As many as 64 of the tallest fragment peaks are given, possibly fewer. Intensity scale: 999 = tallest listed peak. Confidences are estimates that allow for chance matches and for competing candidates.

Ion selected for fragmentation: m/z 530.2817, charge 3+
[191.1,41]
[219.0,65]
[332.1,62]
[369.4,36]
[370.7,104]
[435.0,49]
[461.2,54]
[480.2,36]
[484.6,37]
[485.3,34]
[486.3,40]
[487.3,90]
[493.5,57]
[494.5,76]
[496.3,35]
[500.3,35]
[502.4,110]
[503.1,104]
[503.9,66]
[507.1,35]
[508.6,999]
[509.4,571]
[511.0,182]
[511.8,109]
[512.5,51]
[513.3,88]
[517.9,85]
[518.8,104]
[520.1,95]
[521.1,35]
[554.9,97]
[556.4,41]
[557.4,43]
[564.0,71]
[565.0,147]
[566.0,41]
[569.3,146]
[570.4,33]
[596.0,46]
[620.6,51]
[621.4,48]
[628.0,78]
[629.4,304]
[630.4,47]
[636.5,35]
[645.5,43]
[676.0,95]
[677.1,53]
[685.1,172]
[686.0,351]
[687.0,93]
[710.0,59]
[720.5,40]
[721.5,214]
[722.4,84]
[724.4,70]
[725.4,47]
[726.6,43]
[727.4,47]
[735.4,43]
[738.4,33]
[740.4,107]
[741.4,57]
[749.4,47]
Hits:
* VAEVGINGLDADFLR | 90%
Molecular formula: C70H113N19O23 | Mass error: -1.5 ppm | Intensity explained: 11% | Backbone bonds with an ion: 3 of 14 | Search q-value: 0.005 | Observed mass: 1587.823 Da | Order not shown by the fragments: V1-I6, N7-G8, L9-A11, D12-R15
Ion assignments:
370.7: b8++
511.0: y9++
520.1: b11++
569.3: b6
570.4: b6 iso1
740.4: b8
741.4: b8 iso1

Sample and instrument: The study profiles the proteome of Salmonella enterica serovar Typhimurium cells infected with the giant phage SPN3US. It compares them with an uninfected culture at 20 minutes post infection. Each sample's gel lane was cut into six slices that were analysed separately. Digested with trypsin. Instrument: LTQ Orbitrap Velos. Fragment masses are of low resolution, good to about 0.5 m/z.